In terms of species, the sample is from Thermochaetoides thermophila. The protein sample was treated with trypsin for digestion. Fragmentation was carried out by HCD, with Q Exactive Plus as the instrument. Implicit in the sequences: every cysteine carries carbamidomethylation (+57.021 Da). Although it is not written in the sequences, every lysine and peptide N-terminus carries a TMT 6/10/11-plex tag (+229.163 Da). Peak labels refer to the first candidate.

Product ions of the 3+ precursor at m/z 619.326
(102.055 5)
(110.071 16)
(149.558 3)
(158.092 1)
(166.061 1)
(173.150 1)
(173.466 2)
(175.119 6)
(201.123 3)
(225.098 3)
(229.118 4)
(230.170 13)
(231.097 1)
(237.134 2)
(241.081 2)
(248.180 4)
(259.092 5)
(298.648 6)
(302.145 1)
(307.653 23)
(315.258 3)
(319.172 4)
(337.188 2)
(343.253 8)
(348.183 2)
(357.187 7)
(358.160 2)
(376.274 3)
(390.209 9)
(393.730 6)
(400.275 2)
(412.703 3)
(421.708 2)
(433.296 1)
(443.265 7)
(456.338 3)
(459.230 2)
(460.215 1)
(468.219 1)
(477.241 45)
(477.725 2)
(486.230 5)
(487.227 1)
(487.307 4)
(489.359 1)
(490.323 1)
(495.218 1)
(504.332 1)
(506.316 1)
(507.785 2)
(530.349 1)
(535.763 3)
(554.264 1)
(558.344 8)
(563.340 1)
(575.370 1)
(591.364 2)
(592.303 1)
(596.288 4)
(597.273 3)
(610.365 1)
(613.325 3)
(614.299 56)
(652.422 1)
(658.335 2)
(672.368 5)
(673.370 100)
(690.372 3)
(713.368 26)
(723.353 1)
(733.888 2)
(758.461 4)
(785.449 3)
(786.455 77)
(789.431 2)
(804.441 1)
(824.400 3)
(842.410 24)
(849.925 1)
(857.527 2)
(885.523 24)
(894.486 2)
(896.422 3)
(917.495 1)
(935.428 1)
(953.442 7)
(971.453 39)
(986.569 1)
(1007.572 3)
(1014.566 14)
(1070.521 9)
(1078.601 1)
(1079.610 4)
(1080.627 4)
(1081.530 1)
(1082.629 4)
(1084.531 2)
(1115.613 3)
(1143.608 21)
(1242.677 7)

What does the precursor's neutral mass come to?
(m/z − 1.00728) × 3 = 1854.956 Da.

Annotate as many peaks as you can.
{"175.119": "y1 +R", "319.172": "y3 +GS", "390.209": "y4 +A", "477.241": "y5 +S", "614.299": "y6 +H", "307.653": "y6 2+", "713.368": "y7 +V", "357.187": "y7 2+", "842.410": "y8 +E", "421.708": "y8 2+", "971.453": "y9 +E", "486.230": "y9 2+", "1070.521": "y10 +V", "535.763": "y10 2+", "592.303": "y11 2+ +L", "343.253": "b1 +L", "400.275": "b2 +G", "487.307": "b3 +S", "558.344": "b4 +A", "673.370": "b5 +D", "786.455": "b6 +L", "885.523": "b7 +V", "1014.566": "b8 +E", "1143.608": "b9 +E", "1242.677": "b10 +V", "690.372": "b11 2+ +H", "733.888": "b12 2+ +S", "158.092": "y1-NH3", "302.145": "y3-NH3", "459.230": "y5-H2O", "460.215": "y5-NH3", "596.288": "y6-H2O", "597.273": "y6-NH3", "298.648": "y6-H2O 2+", "348.183": "y7-H2O 2+", "824.400": "y8-H2O", "412.703": "y8-H2O 2+", "953.442": "y9-H2O", "315.258": "a1", "530.349": "a4", "758.461": "a6", "857.527": "a7", "986.569": "a8", "1115.613": "a9", "613.325": "precursor-H2O 3+", "201.123": "internal DL-CO", "225.098": "internal HS", "229.118": "internal DL", "231.097": "internal EE-CO", "237.134": "internal VH", "241.081": "internal EE-H2O", "259.092": "internal EE", "358.160": "internal VEE", "495.218": "internal EEVH", "102.055": "Imm-E", "110.071": "Imm-H", "230.170": "tag ion"}

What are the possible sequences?
LGSADLVEEVHSAGSR - 99%
Likely co-fragmented peptide: LYGPEQFR (2+), giving b2 506.316, b3 563.340, b5 789.431, y7 896.422, b6 917.495